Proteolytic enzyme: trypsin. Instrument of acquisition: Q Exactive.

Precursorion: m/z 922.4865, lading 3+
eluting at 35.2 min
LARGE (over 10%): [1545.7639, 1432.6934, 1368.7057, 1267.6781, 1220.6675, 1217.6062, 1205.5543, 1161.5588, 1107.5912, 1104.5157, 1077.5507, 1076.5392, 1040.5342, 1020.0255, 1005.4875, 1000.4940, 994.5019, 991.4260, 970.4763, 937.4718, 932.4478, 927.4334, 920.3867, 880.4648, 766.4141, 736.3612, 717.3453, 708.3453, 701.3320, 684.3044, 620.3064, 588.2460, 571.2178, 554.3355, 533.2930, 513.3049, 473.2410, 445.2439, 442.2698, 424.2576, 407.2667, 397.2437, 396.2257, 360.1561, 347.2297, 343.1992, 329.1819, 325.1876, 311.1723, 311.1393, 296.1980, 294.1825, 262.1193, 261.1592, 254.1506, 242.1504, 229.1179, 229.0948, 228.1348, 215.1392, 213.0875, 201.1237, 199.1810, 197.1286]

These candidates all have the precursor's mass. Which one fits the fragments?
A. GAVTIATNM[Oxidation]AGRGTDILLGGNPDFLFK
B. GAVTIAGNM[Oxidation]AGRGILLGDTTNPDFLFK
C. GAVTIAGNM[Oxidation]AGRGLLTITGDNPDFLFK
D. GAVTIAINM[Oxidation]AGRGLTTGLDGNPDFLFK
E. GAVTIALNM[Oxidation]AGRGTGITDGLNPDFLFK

Candidate A. In terms of matched b and y ions, the counts are 16 for A, 9 for B, 9 for C, 10 for D and 9 for E.

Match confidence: 99%
Matched peaks: 197.1286 [internal TI-H2O], 201.1237 [internal VT], 213.0875 [internal PD], 215.1392 [internal TI], 228.1348 [b3], 229.0948 [internal GGN], 229.1179 [internal DI], 261.1592 [internal FL], 294.1825 [y2], 311.1723 [b4-H2O], 329.1819 [b4], 360.1561 [internal PDF], 407.2667 [y3], 424.2576 [b5-H2O], 442.2698 [b5], 473.2410 [internal PDFL], 513.3049 [b6], 554.3355 [y4], 620.3064 [internal PDFLF], 708.3453 [b15-NH3(2+)], 766.4141 [y6], 880.4648 [y7], 937.4718 [y8], 994.5019 [y9], 1040.5342 [b22-NH3(2+)], 1076.5392 [y20(2+)], 1107.5912 [y10], 1220.6675 [y11], 1432.6934 [b15], 1545.7639 [b16]